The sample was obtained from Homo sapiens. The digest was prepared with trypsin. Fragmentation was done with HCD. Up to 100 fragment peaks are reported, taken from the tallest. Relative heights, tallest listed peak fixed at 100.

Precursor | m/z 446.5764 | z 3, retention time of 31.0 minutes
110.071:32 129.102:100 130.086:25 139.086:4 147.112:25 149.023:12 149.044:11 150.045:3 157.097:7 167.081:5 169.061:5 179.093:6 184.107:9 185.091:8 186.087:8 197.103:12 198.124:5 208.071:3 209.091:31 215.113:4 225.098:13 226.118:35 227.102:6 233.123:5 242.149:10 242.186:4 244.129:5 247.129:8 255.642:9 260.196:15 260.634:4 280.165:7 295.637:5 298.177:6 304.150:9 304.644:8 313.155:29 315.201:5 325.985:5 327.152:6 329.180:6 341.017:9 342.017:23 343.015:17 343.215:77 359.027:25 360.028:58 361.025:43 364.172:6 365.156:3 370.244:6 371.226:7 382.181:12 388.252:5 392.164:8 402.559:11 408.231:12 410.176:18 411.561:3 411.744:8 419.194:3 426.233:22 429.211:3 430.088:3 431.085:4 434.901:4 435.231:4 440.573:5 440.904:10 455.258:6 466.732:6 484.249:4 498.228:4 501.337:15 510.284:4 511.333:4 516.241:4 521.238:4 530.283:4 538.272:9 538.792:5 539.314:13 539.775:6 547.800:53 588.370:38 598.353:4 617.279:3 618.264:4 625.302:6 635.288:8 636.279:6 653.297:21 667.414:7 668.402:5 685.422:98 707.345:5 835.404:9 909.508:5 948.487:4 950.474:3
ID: DKGQSHPSLQLK (99%)
PTMs: none | Intensity explained: 63% | Protein match: Interleukin-37 (IL37, Q9NZH6) | Residues: 125-136 | Species: Homo sapiens | Order not fixed by the main ion series: G3-Q4
Assigned peaks:
ion	m/z
y1	147.112
y2	260.196
y3	388.252
y4	501.337
y5	588.370
y6	685.422
y6++	343.215
y7++	411.744
y8	909.508
y8++	455.258
y10++	547.800
y11+++	408.231
b2	244.129
b4	429.211
b5	516.241
b6	653.297
b6++	327.152
b8++	419.194
b9	950.474
y1-H2O	129.102
y1-NH3	130.086
y2-H2O	242.186
y3-H2O	370.244
y3-NH3	371.226
y6-H2O	667.414
y9-H2O++	510.284
y10-H2O++	538.792
b2-H2O	226.118
b2-NH3	227.102
b5-H2O	498.228
b6-H2O	635.288
b9-H2O++	466.732
a6	625.302
parent-H2O+++	440.573
parent-NH3+++	440.904
PS-CO internal	157.097
PS-H2O internal	167.081
PS internal	185.091
GQ internal	186.087
SH-CO internal	197.103
SH internal	225.098
LQ internal	242.149
PSL-H2O internal	280.165
PSL internal	298.177
SLQ internal	329.180
GQSH internal	410.176
PSLQ internal	426.233
HPSL internal	435.231
PSLQL internal	539.314
imm H	110.071